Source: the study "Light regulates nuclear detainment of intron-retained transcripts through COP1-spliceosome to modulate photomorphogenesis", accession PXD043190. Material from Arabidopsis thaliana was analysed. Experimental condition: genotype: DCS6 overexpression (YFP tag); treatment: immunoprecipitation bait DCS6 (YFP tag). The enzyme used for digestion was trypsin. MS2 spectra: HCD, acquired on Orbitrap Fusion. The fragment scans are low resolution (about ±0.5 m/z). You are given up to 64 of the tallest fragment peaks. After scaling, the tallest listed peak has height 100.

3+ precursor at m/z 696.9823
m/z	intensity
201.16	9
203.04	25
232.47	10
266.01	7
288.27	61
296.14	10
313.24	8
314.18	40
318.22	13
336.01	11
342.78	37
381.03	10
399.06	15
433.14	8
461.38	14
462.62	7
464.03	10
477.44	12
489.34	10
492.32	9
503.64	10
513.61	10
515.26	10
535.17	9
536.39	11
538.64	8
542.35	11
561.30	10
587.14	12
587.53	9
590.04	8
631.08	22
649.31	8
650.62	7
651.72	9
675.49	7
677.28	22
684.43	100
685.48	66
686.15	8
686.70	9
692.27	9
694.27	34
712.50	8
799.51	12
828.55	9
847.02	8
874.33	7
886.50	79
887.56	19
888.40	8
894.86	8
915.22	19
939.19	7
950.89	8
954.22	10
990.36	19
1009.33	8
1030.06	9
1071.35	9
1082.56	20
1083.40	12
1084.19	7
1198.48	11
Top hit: DSDDNFPTDPVSDPIADLR
Est. probability: 99%
Lower-ranked matches: n/a
PTMs: none | Molecular formula: C88H133N23O36 | Calculated mass: 2087.9284 Da | Error: -1.6 ppm | Matched intensity: 45% | Bond coverage: 10 of 18 | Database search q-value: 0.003 | Precursor neutral mass: 2087.925 Da | Order not fixed by the main ion series: D1-S2, N5-F6, P7-D9, P10-V11, I15-D17, L18-R19
Explained peaks:
201.16	9	none
203.04	25	b2+
232.47	10	none
266.01	7	none
288.27	61	y2+
296.14	10	none
313.24	8	none
314.18	40	none
318.22	13	b3+
336.01	11	none
342.78	37	y6++
381.03	10	none
399.06	15	none
433.14	8	b4+
461.38	14	none
462.62	7	none
464.03	10	none
477.44	12	none
489.34	10	none
492.32	9	none
503.64	10	none
513.61	10	none
515.26	10	none
535.17	9	none
536.39	11	none
538.64	8	none
542.35	11	none
561.30	10	none
587.14	12	y5+
587.53	9	none
590.04	8	none
631.08	22	none
649.31	8	none
650.62	7	none
651.72	9	none
675.49	7	none
677.28	22	b6-NH3+
684.43	100	y6+
685.48	66	none
686.15	8	none
686.70	9	none
692.27	9	none
694.27	34	b6+
712.50	8	none
799.51	12	y7+
828.55	9	none
847.02	8	none
874.33	7	b8-H2O+
886.50	79	y8+
887.56	19	y8+ isotope
888.40	8	none
894.86	8	none
915.22	19	none
939.19	7	none
950.89	8	none
954.22	10	none
990.36	19	none
1009.33	8	none
1030.06	9	none
1071.35	9	none
1082.56	20	y10+
1083.40	12	y10+ isotope
1084.19	7	none
1198.48	11	none